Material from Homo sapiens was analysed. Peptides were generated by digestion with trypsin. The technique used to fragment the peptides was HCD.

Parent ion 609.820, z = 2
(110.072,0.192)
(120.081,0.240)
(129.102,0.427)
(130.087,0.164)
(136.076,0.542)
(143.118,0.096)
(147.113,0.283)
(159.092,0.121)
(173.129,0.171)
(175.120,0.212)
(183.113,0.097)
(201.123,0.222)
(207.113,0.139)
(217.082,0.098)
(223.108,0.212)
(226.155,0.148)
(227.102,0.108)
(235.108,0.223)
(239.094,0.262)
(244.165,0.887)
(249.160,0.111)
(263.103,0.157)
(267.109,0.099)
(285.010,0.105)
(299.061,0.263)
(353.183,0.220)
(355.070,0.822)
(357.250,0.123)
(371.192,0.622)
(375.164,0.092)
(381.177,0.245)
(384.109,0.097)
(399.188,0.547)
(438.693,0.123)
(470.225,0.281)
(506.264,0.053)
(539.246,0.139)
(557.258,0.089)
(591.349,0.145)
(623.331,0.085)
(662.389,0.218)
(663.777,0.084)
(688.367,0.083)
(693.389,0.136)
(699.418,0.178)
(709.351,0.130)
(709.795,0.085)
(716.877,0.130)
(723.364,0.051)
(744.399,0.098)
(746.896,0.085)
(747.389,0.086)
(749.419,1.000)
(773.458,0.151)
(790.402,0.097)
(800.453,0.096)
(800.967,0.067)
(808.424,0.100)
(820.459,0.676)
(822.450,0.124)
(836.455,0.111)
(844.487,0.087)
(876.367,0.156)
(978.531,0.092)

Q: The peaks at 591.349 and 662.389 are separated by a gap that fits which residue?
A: The match is alanine (A): gap 71.040, residue mass 71.037.

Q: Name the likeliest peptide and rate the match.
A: (pyro)-QSSLASASFLPK
Confidence: 0.99

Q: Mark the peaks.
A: y1 (147.113), y2 (244.165), y3 (357.250), y5 (591.349), y6 (662.389), y7 (749.419), y8 (820.459), b4 (399.188), b5 (470.225), b6 (557.258), y1-H2O (129.102), y1-NH3 (130.087), y2-H2O (226.155), b4-H2O (381.177), b6-H2O (539.246), a4 (371.192), imm. F (120.081)

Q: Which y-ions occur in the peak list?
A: y1, y2, y3, y5, y6, y7 and y8.

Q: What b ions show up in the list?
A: b4, b5 and b6.

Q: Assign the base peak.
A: The peak at m/z 749.419 is y7: the last 7 residues (SASFLPK), charge 1+.

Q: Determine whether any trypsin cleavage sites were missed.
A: No site was missed.